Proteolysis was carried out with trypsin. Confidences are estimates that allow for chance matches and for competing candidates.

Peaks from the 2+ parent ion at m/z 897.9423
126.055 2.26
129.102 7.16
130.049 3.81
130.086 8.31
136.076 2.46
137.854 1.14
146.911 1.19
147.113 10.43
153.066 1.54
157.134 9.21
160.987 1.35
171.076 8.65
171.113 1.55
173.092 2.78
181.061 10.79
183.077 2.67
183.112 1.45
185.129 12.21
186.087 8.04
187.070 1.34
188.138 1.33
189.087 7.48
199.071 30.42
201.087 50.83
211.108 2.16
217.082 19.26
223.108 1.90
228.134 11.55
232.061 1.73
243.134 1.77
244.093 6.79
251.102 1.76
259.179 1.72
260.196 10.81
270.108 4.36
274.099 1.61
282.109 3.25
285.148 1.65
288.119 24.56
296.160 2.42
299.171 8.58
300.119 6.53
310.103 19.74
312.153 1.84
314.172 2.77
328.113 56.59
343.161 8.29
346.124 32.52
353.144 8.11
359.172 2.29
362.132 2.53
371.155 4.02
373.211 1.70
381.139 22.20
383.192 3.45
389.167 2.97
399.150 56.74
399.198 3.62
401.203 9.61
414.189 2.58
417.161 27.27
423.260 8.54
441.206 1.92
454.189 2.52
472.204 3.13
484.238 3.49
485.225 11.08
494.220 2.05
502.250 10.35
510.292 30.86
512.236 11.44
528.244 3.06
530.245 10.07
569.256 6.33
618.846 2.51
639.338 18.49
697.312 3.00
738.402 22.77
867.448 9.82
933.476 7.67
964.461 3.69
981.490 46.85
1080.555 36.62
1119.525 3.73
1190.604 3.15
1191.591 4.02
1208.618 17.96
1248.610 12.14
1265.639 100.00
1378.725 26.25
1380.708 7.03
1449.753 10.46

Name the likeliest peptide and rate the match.
ESEALGQVNEVESYLK
Est. probability: 0.99

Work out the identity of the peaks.
y11 1265.639, b4-H2O 399.150, b3-H2O 328.113, int EA 201.087, y8 981.490, y9 1080.555, b3 346.124, y4 510.292, b2-H2O 199.071, b4 417.161, y12 1378.725, int SEA 288.119, y6 738.402, b2 217.082, y5 639.338, y10 1208.618, int AL 185.129, y11-NH3 1248.610, int QV 228.134, b5-H2O 512.236, y2 260.196, y13 1449.753, y1 147.113, a5 502.250, b5 530.245, y7 867.448, int SEAL 401.203, int AL-CO 157.134, int LGQ 299.171, y3 423.260, y1-NH3 130.086, int VNE 343.161, int GQ 186.087, a2 189.087, y1-H2O 129.102, int NE 244.093, b6-H2O 569.256, int SEA-H2O 270.108, y10-NH3 1191.591, y8-NH3 964.461, int GQVN 399.198, y10-H2O 1190.604, int NEVE 472.204, b7-H2O 697.312, a4 389.167, int EA-CO 173.092, int EAL 314.172, int EA-H2O 183.077, Y immonium 136.076, int EAL-H2O 296.160, int SY-CO 223.108, int SY 251.102, int LG 171.113

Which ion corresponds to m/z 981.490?
m/z 981.490 is y8: the last 8 residues (NEVESYLK), charge 1+.

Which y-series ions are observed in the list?
y1, y2, y3, y4, y5, y6, y7, y8, y9, y10, y11, y12 and y13.